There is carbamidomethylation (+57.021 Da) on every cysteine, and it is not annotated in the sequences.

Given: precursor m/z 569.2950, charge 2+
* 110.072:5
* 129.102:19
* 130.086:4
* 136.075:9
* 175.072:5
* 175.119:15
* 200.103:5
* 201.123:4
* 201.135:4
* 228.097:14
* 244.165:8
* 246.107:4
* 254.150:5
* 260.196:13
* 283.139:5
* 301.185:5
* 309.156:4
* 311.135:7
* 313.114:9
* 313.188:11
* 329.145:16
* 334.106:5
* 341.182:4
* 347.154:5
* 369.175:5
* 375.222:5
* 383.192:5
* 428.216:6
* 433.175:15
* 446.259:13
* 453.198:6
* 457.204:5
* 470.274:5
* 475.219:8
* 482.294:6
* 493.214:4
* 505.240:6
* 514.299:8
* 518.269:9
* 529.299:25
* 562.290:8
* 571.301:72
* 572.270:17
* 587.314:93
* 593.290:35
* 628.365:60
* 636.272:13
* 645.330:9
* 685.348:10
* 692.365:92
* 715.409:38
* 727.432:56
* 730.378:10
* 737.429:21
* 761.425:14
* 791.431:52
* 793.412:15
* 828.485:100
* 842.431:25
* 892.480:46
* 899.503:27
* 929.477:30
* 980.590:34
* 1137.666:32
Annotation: 129.102 is y(1)-H2O | 130.086 is y(1)-NH3 | 175.072 is b(2) | 228.097 is b(3)-H2O | 246.107 is b(3) | 260.196 is y(2) | 329.145 is b(4)-H2O | 334.106 is int. M[Oxidation]AD | 347.154 is b(4) | 375.222 is y(3) | 428.216 is b(5)-H2O | 433.175 is int. VM[Oxidation]AD | 446.259 is y(4) | 529.299 is y(5)-CH4SO | 593.290 is y(5) | 628.365 is y(6)-CH4SO | 692.365 is y(6) | 727.432 is y(7)-CH4SO | 791.431 is y(7) | 828.485 is y(8)-CH4SO | 892.480 is y(8)
Proposed peptides:
#1 SSATVVM[Oxidation]ADIK (99%)
Chemical formula: C47H84N12O18S; Monoisotopic mass: 1136.5747 Da; Backbone bonds with an ion: 8 of 10; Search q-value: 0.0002; From protein: FAS1 domain-containing protein (CHLRE_12g492600v5, A8JDR9); Organism: Chlamydomonas reinhardtii; Precursor neutral mass: 1136.575 Da; Stretches of unproven order: I10-K11

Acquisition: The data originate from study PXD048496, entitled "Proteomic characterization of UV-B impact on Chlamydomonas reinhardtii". Species sampled: Chlamydomonas reinhardtii. Digestion of the proteins employed trypsin. Instrument used: Q Exactive HF.